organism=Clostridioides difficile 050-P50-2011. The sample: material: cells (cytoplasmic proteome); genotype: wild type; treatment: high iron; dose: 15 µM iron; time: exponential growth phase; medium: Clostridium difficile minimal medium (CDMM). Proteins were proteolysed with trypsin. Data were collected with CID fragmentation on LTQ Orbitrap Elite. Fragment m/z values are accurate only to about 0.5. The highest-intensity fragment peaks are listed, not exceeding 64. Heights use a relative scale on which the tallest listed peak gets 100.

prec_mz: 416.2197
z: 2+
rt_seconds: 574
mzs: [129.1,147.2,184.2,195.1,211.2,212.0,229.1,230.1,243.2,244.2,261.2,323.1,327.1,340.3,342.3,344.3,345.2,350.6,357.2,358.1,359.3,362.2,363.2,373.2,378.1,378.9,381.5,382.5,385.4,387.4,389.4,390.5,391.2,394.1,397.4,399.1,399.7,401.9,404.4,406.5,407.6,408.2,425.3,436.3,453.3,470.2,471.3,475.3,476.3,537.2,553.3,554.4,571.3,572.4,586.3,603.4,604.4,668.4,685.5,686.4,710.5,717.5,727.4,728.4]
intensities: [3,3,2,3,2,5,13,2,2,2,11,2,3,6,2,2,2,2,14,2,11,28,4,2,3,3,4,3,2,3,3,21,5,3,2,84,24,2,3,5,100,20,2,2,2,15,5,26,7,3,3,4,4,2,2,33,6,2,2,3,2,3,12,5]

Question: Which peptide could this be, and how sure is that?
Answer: NNQITNK (confidence 0.99)

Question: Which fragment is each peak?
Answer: p-18^2+ 407.6, y5 603.4, y3 362.2, y4 475.3, b4 470.2, b3 357.2, b2 229.1, y2 261.2, y6^2+ 359.3, y4 13C 476.3, b3-17 340.3, y5 13C 604.4, b2-17 212.0, b4 13C 471.3, b5-17 554.4, b5 571.3, y3 13C 363.2, y1-18 129.1, y1 147.2, b5-18 553.3, y5-17 586.3, b4-17 453.3, b6 685.5, b3 13C 358.1, b5 13C 572.4

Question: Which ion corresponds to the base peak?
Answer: m/z 407.6: p-18^2+, the whole peptide after loss of water.

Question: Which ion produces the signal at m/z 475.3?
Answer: Ion y4 is the peak at m/z 475.3: the last 4 residues (ITNK), charge 1+.

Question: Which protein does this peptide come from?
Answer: 2-hydroxyacyl-CoA dehydratase (KRQ00_001266, A0A9P4D8V0), residues 1014 to 1020 (other genes whose proteins hold it: 5).